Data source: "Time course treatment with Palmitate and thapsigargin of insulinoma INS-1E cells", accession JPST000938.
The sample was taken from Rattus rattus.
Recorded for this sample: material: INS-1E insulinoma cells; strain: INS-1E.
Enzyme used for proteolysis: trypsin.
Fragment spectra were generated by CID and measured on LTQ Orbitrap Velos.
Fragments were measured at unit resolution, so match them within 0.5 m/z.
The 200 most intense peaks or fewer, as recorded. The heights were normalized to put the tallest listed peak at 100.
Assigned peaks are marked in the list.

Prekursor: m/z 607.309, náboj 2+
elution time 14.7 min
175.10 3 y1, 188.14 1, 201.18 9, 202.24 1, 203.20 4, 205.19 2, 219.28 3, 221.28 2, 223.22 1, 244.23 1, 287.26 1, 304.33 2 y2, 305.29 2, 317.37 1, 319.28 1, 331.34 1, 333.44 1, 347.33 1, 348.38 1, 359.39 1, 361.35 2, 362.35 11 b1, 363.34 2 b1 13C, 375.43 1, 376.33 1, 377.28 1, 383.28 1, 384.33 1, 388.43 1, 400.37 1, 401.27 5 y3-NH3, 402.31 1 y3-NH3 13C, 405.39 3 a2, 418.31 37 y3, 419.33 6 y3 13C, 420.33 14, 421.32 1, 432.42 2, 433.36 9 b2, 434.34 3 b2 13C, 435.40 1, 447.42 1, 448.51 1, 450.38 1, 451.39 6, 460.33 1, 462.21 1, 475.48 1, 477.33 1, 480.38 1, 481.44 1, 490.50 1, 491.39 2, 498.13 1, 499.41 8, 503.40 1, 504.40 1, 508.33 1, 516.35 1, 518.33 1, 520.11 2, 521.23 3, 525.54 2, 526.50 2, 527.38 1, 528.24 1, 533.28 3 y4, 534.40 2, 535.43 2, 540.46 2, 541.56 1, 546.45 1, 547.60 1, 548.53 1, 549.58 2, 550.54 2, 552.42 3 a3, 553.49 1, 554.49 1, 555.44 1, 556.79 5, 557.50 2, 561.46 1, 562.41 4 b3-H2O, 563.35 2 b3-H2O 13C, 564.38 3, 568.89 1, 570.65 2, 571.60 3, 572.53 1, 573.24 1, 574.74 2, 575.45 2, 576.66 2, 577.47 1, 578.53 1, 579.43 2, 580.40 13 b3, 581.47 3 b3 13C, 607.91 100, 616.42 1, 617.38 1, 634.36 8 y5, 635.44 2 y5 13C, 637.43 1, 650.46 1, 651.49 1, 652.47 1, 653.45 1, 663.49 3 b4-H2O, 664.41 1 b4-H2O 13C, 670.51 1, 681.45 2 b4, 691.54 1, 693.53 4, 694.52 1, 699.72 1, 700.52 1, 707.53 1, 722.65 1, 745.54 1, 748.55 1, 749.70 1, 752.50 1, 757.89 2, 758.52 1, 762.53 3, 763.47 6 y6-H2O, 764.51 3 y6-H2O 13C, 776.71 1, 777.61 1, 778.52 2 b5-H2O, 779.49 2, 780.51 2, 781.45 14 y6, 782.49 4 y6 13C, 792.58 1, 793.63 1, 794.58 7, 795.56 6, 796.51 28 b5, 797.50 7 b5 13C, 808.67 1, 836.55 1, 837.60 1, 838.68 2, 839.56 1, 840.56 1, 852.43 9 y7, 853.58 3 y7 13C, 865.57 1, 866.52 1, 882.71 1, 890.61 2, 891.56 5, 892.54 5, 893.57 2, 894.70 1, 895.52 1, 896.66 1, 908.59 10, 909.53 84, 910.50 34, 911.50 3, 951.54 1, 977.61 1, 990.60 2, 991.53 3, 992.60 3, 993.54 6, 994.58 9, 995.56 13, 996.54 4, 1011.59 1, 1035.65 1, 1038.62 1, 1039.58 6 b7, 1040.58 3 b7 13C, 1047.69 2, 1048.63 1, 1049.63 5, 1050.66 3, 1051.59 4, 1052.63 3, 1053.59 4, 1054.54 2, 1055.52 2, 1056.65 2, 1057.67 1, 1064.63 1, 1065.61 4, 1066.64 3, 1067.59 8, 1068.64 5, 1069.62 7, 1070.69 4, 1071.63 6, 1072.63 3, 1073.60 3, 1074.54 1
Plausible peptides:
1. (itraq8)-GAFTDNER (near certain, 99%)
Mods: an iTRAQ 8-plex tag on the N-terminus; Elemental formula: C44[13C]7H80N15[15N]O18; Monoisotopic mass: 1212.6042 Da; Protein: Presequence protease, mitochondrial (Pitrm1, A0A0G2K6D5); Location: 207-214; Residues whose order the peaks leave open: none